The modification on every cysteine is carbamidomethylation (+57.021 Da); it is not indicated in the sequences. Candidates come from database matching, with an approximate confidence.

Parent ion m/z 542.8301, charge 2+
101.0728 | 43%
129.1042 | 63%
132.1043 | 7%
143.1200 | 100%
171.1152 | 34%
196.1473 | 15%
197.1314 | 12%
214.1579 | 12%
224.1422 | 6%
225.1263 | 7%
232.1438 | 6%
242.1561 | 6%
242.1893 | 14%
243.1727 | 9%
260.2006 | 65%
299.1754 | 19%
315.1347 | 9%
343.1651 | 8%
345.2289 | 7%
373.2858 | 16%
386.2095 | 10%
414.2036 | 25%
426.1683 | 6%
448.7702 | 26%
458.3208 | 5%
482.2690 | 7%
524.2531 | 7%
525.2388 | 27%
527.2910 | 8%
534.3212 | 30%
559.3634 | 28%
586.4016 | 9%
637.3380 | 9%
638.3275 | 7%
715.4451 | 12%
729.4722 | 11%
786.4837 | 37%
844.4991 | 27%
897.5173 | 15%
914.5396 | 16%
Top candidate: GLQAENVIKL (almost certain, 99%)
Modified residues: none; Chemical formula: C48H85N13O15; Precursor error: +15.5 ppm; Backbone bonds with an ion: 7 of 9; Observed mass: 1083.646 Da; Residues whose order the peaks leave open: G1-L2, N6-V7
Peak annotations: 101.0728 imm Q; 132.1043 y1; 143.1200 a2; 171.1152 b2; 242.1893 y2-H2O; 243.1727 y2-NH3; 260.2006 y2; 299.1754 b3; 315.1347 internal AEN; 343.1651 internal ENV; 373.2858 y3; 448.7702 y8-H2O(2+); 534.3212 p-NH3(2+); 586.4016 y5; 715.4451 y6; 786.4837 y7; 897.5173 y8-NH3; 914.5396 y8
Apparently also in the isolation window: QLDGITLIGR (2+), giving 232.1438 y2; 345.2289 y3; 414.2036 b4; 527.2910 b5; 559.3634 y5; 729.4722 y7; 844.4991 y8

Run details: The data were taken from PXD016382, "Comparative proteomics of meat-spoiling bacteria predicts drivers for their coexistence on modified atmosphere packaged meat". Recorded for this sample: material: bacterial cells; medium: meat simulation medium; time: exponential growth phase. The digest was prepared with trypsin. For these measurements the instrument was Q Exactive HF-X and fragmentation was done by HCD.